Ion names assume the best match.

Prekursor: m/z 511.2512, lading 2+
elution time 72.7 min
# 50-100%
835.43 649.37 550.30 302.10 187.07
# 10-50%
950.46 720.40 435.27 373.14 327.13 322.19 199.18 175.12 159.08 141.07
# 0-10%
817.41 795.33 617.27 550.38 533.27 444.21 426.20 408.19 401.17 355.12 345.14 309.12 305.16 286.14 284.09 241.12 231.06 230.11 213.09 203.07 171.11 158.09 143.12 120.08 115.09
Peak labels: {"imm F": 120.08, "int(AV-CO)": 143.12, "y1-NH3": 158.09, "a2": 159.08, "int(AV)": 171.11, "y1": 175.12, "b2": 187.07, "int(DD-CO)": 203.07, "int(DD)": 231.06, "b3-H2O": 284.09, "int(DAV)": 286.14, "b3": 302.10, "y2-NH3": 305.16, "y2": 322.19, "a4": 345.14, "b4-H2O": 355.12, "b4": 373.14, "int(DDAV)": 401.17, "y3": 435.27, "y4-NH3": 533.27, "y4": 550.30, "y5": 649.37, "y6": 720.40, "y7": 835.43, "y8": 950.46}
Sequence: ADDAVDLFR (confidence 99%)
Modifications: none
Formula: C44H68N12O16
Precursor mass error: +0.2 ppm
Matched intensity: 88%
Bonds covered: 8 of 8
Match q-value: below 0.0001
Stretches of unproven order: none

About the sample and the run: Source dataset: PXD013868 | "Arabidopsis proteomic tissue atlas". The biological source of the sample is Arabidopsis thaliana. Atlas of the proteome and phosphoproteome of 30 tissues of Arabidopsis thaliana Col-0, with protein complex profiling by size-exclusion chromatography in leaf, flower and root, and a seed protein chase experiment with cycloheximide or MG132 over 8 to 24 h. Each sample was deeply fractionated offline, so runs are fractions of samples. The sample: strain: Columbia-0; genotype: wild type. enzyme=trypsin. Fragment spectra were generated by HCD and measured on Q Exactive HF.